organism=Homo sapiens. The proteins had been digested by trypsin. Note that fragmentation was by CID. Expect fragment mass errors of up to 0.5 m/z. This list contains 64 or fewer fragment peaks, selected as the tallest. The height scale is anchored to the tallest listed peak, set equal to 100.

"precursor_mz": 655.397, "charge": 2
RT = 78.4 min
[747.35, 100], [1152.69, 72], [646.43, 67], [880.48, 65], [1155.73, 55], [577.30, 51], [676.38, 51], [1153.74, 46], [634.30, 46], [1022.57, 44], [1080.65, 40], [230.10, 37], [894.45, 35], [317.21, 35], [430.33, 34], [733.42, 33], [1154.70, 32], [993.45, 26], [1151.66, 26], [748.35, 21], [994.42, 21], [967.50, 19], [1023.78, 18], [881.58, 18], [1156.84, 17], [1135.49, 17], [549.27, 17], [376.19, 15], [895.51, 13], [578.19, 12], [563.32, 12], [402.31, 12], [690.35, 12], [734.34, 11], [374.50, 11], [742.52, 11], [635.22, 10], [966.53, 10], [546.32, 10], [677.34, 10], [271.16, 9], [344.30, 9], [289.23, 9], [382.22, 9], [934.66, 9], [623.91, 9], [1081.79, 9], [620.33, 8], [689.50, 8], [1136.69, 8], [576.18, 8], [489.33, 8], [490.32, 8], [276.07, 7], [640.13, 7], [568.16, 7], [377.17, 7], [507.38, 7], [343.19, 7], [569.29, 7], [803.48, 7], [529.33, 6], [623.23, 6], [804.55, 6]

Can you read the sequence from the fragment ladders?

The neutral mass is 1308.779 Da for the 2+ precursor at m/z 655.397.

Start at 19.018 (water plus a proton) and follow the y series from the C-terminus:
y? 563.32: +544.30 = residues left unassigned
y? 634.30: +70.98 = A
y? 733.42: +99.12 = V
y? 880.48: +147.06 = F
y? 993.45: +112.97 = L/I
What is left from the last y ion to MH+: 316.34 = S with the terminal +229.16

The b ions, taken from the N-terminus, build up from a proton (1.007):
b1 317.21: +316.20 = S with the terminal +229.16
b2 430.33: +113.12 = L/I
b3 577.30: +146.97 = F
b4 676.38: +99.08 = V
b5 747.35: +70.97 = A
b6 894.45: +147.10 = F
b7 1022.57: +128.12 = Q
b8 1135.49: +112.92 = L/I
Remainder from the last b ion to MH+ minus water: 156.29 = R

The peptide assignment is [+229.1629]-SLFVAFQLR, for which the calculated mass is 1308.776 Da. The steps do not tell L from I, so the letters chosen there are not shown by the ladders.

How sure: 99%
Peak assignments:
y2-NH3 271.16
a1 289.23
b1 317.21
a2 402.31
b2 430.33
a3 549.27
y4 563.32
b3 577.30
b3 isotope 578.19
y5 634.30
y5 isotope 635.22
parent-H2O++ 646.43
b4 676.38
b4 isotope 677.34
y6 733.42
y6 isotope 734.34
b5 747.35
b5 isotope 748.35
y7 880.48
y7 isotope 881.58
b6 894.45
b6 isotope 895.51
y8 993.45
y8 isotope 994.42
b7 1022.57
b8 1135.49
b8 isotope 1136.69